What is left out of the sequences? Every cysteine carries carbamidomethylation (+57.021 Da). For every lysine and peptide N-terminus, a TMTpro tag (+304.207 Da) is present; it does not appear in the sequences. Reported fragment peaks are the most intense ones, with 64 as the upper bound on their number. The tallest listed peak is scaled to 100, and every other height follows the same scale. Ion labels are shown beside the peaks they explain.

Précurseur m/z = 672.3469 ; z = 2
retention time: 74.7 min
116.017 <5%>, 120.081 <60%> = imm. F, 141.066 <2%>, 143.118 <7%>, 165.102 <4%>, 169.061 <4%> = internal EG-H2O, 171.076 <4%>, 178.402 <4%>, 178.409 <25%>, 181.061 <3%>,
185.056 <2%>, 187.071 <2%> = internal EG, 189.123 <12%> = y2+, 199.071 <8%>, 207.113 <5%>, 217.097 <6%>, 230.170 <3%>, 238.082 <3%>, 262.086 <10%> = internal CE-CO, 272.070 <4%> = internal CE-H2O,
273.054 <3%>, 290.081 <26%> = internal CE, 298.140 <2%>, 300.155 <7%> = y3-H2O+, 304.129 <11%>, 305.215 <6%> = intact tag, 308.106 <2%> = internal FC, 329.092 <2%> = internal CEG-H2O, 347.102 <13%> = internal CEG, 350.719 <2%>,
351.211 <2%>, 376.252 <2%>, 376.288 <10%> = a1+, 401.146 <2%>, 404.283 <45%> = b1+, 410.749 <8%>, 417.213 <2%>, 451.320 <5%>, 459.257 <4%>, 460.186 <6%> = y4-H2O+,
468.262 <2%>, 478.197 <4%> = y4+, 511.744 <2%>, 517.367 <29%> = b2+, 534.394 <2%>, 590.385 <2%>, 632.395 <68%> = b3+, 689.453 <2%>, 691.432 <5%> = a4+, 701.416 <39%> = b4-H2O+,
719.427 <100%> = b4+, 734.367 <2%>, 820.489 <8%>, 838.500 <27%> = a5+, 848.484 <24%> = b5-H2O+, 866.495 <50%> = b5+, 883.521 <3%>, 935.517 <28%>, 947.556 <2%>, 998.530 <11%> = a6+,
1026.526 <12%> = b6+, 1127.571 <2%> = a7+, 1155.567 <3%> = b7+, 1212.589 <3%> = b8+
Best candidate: VLDSFCEGL
Estimated probability: 0.99
Close rivals: none in contention
Mass error: +2.2 ppm
Share of listed intensity explained: 77%
Source protein: Hemoglobin fetal subunit beta (P02081)
Location: 66-74
Neutral mass: 1342.679 Da
Termini: one end was not made by the enzyme
Residues the ladder does not order: none

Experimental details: Derived from Homo sapiens. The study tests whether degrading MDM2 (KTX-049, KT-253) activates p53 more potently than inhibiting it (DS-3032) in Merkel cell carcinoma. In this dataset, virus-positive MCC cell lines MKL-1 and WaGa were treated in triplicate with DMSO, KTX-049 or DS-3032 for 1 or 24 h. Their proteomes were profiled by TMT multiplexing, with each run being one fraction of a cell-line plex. Protein cleavage by trypsin. Fragmentation was carried out by HCD, with Orbitrap Fusion Lumos as the instrument.